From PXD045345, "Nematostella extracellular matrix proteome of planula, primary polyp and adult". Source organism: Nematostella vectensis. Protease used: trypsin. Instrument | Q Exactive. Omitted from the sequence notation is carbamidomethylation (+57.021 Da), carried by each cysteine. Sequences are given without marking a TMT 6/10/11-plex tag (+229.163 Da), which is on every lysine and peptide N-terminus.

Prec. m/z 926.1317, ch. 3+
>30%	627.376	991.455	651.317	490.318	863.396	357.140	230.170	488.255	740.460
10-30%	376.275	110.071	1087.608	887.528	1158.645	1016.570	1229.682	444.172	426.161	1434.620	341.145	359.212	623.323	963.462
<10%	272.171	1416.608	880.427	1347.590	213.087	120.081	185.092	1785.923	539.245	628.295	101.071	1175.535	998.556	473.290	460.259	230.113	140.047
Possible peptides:
1. EEYPDQPSGDSLAAAEFLHNK [99%]
PTMs: only the fixed ones
Formula: C117[13C]8H188N28[15N]2O41
Monoisotopic mass: 2775.3757 Da
Precursor error: -0.9 ppm
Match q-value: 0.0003
Protein: Alpha-N-acetylglucosaminidase (NEMVEDRAFT_v1g89359, A7RQ06)
Measured neutral mass: 2775.373 Da
Matched peaks: 101.071 = Q immonium; 110.071 = H immonium; 120.081 = F immonium; 185.092 = int(PS); 213.087 = int(PD); 230.170 = whole tag; 341.145 = int(PDQ); 357.140 = int(PSGD); 359.212 = b1+; 376.275 = y1+; 444.172 = int(PSGDS); 460.259 = a2+; 473.290 = y2-NH3+; 488.255 = b2+; 490.318 = y2+; 623.323 = a3+; 627.376 = y3+; 651.317 = b3+; 740.460 = y4+; 863.396 = b5+; 887.528 = y5+; 963.462 = a6+; 991.455 = b6+; 998.556 = y6-H2O+; 1016.570 = y6+; 1087.608 = y7+; 1158.645 = y8+; 1175.535 = b8+; 1229.682 = y9+; 1347.590 = b10+; 1416.608 = b11-H2O+; 1434.620 = b11+; 1785.923 = y15+